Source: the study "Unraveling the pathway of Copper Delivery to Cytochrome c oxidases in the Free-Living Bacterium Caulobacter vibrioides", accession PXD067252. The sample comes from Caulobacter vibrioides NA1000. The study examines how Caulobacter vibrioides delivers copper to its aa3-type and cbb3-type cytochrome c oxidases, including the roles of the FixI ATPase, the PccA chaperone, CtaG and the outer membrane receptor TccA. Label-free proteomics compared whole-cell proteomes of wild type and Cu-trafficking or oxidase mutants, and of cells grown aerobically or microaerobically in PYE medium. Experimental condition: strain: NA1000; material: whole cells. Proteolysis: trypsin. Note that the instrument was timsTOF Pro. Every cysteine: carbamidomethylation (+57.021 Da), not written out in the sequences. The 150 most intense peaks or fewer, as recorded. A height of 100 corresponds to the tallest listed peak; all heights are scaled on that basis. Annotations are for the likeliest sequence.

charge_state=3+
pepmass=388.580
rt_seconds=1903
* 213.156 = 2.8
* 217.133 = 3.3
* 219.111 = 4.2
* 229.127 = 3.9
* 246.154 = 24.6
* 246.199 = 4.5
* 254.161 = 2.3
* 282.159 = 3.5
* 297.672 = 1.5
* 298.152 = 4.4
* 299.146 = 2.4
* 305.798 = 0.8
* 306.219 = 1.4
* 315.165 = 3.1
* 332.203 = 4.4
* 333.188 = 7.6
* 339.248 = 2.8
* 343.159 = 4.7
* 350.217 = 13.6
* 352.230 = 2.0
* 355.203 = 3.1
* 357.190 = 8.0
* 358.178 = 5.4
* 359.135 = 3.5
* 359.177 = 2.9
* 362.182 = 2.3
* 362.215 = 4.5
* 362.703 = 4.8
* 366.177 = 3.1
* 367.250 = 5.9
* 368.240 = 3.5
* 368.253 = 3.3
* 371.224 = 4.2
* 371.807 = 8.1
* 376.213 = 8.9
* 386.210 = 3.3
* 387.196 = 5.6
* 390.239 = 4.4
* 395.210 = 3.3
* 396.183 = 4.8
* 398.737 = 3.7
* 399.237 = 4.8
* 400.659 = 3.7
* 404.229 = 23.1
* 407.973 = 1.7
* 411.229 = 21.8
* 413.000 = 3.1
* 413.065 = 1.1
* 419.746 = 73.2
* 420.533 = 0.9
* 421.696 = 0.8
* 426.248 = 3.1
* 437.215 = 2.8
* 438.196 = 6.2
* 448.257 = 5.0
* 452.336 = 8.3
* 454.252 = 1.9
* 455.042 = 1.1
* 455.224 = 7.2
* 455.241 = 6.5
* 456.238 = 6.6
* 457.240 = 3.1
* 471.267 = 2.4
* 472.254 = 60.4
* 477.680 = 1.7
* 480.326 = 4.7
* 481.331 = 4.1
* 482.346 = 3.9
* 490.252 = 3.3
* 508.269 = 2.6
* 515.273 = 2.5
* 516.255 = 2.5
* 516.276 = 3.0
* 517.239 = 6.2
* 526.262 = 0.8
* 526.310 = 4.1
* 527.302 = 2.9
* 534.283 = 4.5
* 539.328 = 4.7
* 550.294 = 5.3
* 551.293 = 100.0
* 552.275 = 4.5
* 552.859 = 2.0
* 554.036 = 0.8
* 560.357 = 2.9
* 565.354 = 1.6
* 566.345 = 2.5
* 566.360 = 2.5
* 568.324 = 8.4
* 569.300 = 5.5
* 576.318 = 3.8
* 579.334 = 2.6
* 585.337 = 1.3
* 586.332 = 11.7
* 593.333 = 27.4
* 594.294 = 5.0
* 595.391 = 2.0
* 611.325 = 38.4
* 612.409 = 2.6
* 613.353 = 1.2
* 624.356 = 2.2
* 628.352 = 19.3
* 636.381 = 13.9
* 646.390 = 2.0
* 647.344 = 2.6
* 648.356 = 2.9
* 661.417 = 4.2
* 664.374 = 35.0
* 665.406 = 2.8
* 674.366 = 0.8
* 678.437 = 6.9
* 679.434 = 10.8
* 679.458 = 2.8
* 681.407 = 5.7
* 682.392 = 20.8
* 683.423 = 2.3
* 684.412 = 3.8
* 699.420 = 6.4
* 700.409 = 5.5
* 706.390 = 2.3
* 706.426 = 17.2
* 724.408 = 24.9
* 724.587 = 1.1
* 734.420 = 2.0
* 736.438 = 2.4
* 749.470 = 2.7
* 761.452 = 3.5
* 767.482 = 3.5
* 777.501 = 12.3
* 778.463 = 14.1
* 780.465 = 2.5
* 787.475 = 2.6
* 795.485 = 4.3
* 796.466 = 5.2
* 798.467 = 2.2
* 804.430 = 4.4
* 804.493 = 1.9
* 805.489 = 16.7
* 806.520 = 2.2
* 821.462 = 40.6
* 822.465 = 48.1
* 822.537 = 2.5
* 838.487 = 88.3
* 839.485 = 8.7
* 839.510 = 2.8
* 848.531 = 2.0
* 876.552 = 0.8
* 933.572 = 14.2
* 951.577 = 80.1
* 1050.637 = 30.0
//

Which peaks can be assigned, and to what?
  246.154 y2+ +AR
  472.254 y4+ +PE
  628.352 y5+ +R
  371.224 y6++ +I
  838.487 y7+ +P
  419.746 y7++
  951.577 y8+ +I
  1050.637 y9+ +V
  213.156 b2+ +IV
  229.127 y2-NH3+
  357.190 y3-H2O+
  358.178 y3-NH3+
  455.224 y4-NH3+
  611.325 y5-NH3+
  724.408 y6-NH3+
  362.215 y6-H2O++
  362.703 y6-NH3++
  821.462 y7-NH3+
  411.229 y7-NH3++
  933.572 y8-H2O+
  254.161 int(RP)
  480.326 int(IPIR)
  664.374 int(PIRPEA)
  839.485 y7+ isotope

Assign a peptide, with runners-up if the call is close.
IVIPIRPEAR (0.99)